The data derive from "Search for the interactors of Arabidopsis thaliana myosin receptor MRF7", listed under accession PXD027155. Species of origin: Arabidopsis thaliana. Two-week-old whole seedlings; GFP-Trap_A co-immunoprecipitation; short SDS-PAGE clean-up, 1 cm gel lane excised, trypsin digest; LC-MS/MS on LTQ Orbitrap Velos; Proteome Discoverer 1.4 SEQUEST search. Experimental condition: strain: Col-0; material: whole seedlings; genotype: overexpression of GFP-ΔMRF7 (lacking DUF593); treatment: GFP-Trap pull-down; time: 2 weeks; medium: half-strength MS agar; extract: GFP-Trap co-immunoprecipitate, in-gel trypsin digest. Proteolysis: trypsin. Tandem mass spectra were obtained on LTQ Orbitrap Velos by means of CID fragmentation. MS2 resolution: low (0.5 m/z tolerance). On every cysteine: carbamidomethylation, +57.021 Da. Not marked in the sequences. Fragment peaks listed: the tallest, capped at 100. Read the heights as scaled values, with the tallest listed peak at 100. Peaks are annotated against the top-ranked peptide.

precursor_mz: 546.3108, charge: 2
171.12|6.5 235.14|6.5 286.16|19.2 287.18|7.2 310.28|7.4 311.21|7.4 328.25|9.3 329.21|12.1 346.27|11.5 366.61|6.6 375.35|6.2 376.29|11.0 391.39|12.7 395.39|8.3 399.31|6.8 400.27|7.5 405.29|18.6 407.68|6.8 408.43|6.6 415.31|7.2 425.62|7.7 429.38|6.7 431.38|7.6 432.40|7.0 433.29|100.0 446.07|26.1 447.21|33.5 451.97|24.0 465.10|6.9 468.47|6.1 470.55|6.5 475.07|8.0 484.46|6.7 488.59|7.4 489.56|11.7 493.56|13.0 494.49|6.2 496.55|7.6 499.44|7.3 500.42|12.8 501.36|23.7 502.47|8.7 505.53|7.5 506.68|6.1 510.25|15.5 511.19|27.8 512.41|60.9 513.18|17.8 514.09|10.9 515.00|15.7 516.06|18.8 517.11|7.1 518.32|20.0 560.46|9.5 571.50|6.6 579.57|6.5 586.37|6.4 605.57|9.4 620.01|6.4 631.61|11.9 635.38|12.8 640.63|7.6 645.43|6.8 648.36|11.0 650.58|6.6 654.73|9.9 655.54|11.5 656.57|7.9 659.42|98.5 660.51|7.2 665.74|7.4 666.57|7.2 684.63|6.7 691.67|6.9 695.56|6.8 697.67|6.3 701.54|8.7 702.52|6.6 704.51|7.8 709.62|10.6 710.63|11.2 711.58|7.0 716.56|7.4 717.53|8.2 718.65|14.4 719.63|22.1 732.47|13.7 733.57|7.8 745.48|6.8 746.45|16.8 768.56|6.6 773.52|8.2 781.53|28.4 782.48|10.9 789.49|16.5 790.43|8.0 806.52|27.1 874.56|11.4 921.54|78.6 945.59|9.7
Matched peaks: 346.27 = y3 +QAK, 659.42 = y6 +IIS, 806.52 = y7 +F, 921.54 = y8 +D, 171.12 = b2 +AV, 286.16 = b3 +D, 746.45 = b7, 874.56 = b8 +Q, 945.59 = b9 +A, 328.25 = y3-H2O, 329.21 = y3-NH3, 789.49 = y7-NH3, 405.29 = a4, 518.32 = a5, 433.29 = y4 or b4, 660.51 = y6 13C, 790.43 = y7-NH3 13C
Suggested sequence: AVDFIISQAK (prob. 99%)
Modified residues: none | Elemental formula: C50H82N12O15 | Calculated monoisotopic mass: 1090.6023 Da | Bonds covered: 6 of 9 | Observed mass: 1090.607 Da | Order not fixed by the main ion series: A1-V2, I5-S7